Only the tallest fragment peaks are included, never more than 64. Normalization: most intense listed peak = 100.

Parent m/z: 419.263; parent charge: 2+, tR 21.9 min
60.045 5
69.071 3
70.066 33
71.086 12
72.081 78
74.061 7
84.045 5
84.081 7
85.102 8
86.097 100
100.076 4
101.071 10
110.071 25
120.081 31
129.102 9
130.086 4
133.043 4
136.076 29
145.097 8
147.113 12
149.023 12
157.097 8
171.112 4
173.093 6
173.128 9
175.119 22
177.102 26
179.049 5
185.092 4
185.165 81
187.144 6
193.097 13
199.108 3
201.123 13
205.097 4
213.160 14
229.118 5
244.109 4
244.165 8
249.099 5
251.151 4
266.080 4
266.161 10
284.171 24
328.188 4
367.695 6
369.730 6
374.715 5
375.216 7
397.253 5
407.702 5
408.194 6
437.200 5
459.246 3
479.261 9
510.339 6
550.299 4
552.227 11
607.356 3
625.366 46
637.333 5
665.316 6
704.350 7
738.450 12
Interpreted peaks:
- 72.081: imm. V
- 84.081: imm. K-NH3
- 86.097: imm. L/I
- 110.071: imm. H
- 129.102: y1-H2O
- 130.086: y1-NH3
- 147.113: y1
- 185.165: a2
- 201.123: int(ID-CO)
- 213.160: b2
- 229.118: int(ID)
- 251.151: int(IH)
- 266.161: y2-H2O
- 284.171: y2
- 328.188: b3
- 369.730: y6²⁺
- 397.253: y3
- 479.261: int(DLIH)
- 510.339: y4
- 607.356: y5-H2O
- 625.366: y5
- 738.450: y6
Candidates, best first: {"VIDLIHK": 0.99}
Chemical formula: C39H68N10O10 | Cleavages seen: 6 of 6 | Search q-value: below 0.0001 | Measured neutral mass: 836.511 Da | Stretches of unproven order: none

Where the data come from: The analysed material came from Nezara viridula. Experimental condition: material: salivary glands; sex and stage: mature female; extract: soluble protein extract, trypsin digest. The digesting enzyme was trypsin. Analysis was carried out on Q Exactive Plus.